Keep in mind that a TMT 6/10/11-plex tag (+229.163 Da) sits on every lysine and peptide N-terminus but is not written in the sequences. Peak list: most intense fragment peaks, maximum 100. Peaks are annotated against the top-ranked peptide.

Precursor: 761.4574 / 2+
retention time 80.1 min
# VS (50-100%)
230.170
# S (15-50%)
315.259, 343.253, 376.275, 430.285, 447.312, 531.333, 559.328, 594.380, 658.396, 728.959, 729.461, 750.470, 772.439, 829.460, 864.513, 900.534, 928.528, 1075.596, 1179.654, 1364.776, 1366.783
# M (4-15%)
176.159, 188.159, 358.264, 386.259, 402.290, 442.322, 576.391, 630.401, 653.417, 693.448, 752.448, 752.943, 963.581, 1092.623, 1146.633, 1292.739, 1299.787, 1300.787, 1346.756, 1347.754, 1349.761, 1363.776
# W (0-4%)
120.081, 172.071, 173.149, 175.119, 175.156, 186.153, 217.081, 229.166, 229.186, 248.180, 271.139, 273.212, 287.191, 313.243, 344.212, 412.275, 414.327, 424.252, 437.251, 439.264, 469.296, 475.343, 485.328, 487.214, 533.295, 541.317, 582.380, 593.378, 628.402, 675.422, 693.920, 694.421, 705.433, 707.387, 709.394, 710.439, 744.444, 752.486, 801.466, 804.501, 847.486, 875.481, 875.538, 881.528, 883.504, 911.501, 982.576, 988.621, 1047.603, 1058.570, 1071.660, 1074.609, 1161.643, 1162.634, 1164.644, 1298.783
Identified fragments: 376.275 y1 +K, 447.312 y2 +A, 594.380 y3 +F, 693.448 y4 +V, 750.470 y5 +G, 864.513 y6 +N, 963.581 y7 +V, 1092.623 y8 +E, 1179.654 y9 +S, 343.253 b1 +L, 430.285 b2 +S, 559.328 b3 +E, 658.396 b4 +V, 772.439 b5 +N, 829.460 b6 +G, 928.528 b7 +V, 1075.596 b8 +F, 1146.633 b9 +A, 358.264 y1-H2O, 847.486 y6-NH3, 1074.609 y8-H2O, 1161.643 y9-H2O, 1162.634 y9-NH3, 412.275 b2-H2O, 541.317 b3-H2O, 911.501 b7-NH3, 1058.570 b8-NH3, 315.259 a1, 402.290 a2, 531.333 a3, 630.401 a4, 744.444 a5, 801.466 a6, 900.534 a7, 1047.603 a8, 752.448 precursor-H2O++, 752.943 precursor-NH3++, 172.071 NG internal, 217.081 SE internal, 271.139 VNG internal, 120.081 immonium F, 230.170 tag ion
ID: LSEVNGVFAK
Assignment confidence: near certain
Mods: only the fixed ones
Formula: C64[13C]8H118N14[15N]2O19
Monoisotopic mass: 1520.8968 Da
Intensity explained: 72%
Bond coverage: 9 of 9
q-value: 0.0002
Order not fixed by the main ion series: none
Another precursor seems to contribute: GVM[Oxidation]LAVETVK, charge 2, m/z 760.96; its peaks: 386.259 b2, 475.343 y2, 533.295 b3, 576.391 y3, 705.433 y4, 804.501 y5, 875.538 y6, 988.621 y7

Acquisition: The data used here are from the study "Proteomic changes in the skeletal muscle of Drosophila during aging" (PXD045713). Species of origin: Drosophila melanogaster. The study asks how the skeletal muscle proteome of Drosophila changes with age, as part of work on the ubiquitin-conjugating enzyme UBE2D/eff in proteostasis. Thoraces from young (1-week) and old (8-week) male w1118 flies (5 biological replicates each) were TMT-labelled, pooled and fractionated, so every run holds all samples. Sample conditions: run type: fraction series; strain: w1118; material: thorax (skeletal muscle), male; mixed conditions: age 1 week and 8 weeks; fraction: 2. Cleaved with trypsin. MS2 spectra: HCD, acquired on Orbitrap Fusion.